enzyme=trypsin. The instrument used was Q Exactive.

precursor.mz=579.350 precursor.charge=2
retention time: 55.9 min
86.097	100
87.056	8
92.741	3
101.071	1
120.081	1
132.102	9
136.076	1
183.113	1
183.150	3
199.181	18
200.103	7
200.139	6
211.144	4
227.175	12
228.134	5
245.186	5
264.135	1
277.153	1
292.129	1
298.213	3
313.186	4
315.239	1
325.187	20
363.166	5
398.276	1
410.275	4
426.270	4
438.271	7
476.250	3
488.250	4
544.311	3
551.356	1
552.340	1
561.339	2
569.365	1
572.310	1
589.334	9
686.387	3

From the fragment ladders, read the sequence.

The precursor ion at m/z 579.350 carries charge 2+, so its neutral mass is 1156.685 Da.

Reading from the C-terminal end, the y series starts at water plus a proton (19.018):
y1 132.102: +113.084 = L/I
y2 245.186: +113.084 = L/I
y? 569.365: +324.179 = a gap that this step does not resolve
End of the y ladder to MH+: 588.33 = a gap that this step does not resolve

With a proton (1.007) as the starting point, the b ladder from the N-terminus reads:
b2 227.175: +226.168 = maybe L/I + L/I
b3 298.213: +71.038 = A
b4 426.270: +128.057 = Q
b5 589.334: +163.064 = Y
b6 686.387: +97.053 = P

Between the cleavages of b 686.387 and y 245.186, by the precursor mass: 227.13 = a gap that may be A + R, or L/I + N, or Q + V (this step gives no order)

What the steps support is [226.168]AQYP[227.13]LL; they leave the rest open. L is written for L/I.

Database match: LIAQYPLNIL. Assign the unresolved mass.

The gap of 226.168 is LI, calculated 226.168.
The gap of 227.13 is LN, calculated 227.127.
Peptide mass: 1156.686 Da (calculated).

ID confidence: very high, 99%
Peak identities: 132.102 (y1+ +L) | 245.186 (y2+ +I) | 569.365 (y5+ +PLN) | 227.175 (b2+ +LI) | 298.213 (b3+ +A) | 426.270 (b4+ +Q) | 589.334 (b5+ +Y) | 686.387 (b6+ +P) | 552.340 (y5-NH3+) | 572.310 (b5-NH3+) | 199.181 (a2+) | 398.276 (a4+) | 561.339 (a5+) | 183.150 (internal PL-CO) | 200.103 (internal AQ) | 200.139 (internal LN-CO) | 211.144 (internal PL) | 228.134 (internal LN) | 264.135 (internal QY-CO) | 292.129 (internal QY) | 313.186 (internal IAQ) | 325.187 (internal PLN) | 363.166 (internal AQY) | 438.271 (internal PLNI) | 476.250 (internal IAQY) | 488.250 (internal YPLN) | 86.097 (imm. L/I) | 87.056 (imm. N) | 101.071 (imm. Q) | 136.076 (imm. Y)